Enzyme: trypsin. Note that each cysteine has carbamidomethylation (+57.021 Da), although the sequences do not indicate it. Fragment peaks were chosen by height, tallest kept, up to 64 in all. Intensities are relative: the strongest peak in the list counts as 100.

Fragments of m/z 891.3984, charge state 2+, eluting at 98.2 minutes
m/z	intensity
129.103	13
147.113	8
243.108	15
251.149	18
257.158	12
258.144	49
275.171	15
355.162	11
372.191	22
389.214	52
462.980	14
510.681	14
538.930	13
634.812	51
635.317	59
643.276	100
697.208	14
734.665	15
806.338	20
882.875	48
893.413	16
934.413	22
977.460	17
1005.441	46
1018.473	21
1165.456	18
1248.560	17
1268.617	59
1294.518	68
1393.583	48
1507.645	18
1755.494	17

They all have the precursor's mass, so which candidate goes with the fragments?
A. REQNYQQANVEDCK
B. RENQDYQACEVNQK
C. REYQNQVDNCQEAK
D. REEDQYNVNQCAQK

Pick B, RENQDYQACEVNQK.

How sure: 0.99
Annotated peaks:
b5: 643.276
b10: 1294.518
y3: 389.214
y2-NH3: 258.144
b11: 1393.583
prec-NH3++: 882.875
b8: 1005.441
y3-NH3: 372.191
b7: 934.413
b6: 806.338
b9: 1165.456
b12: 1507.645
internal NQ: 243.108
y2: 275.171
y1-H2O: 129.103
y1: 147.113